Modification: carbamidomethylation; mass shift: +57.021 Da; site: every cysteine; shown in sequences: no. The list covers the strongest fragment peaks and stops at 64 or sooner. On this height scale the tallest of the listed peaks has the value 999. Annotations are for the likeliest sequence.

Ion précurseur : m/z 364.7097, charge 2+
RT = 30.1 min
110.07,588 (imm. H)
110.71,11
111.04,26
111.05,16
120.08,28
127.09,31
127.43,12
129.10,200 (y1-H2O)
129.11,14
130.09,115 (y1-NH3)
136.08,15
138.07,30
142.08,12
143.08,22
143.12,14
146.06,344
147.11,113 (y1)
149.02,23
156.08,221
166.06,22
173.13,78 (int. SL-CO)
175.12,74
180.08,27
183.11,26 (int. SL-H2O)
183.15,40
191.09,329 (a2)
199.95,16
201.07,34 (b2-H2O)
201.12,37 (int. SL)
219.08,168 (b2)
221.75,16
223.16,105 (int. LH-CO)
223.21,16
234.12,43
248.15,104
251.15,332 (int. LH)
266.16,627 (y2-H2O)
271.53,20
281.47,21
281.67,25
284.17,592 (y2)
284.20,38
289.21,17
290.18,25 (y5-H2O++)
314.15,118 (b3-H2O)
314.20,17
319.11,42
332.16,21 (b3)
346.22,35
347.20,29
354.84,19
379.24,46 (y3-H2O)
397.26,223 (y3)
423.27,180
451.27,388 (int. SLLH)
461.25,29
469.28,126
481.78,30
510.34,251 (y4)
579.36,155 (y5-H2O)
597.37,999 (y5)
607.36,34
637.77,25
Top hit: MSLLHK (confidence 99%)
Modified residues: none
Chemical formula: C32H57N9O8S
Calculated monoisotopic mass: 727.4051 Da
Bond coverage: 5 of 5

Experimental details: Sample origin: Homo sapiens. The enzyme used for digestion was trypsin. Fragmented by HCD.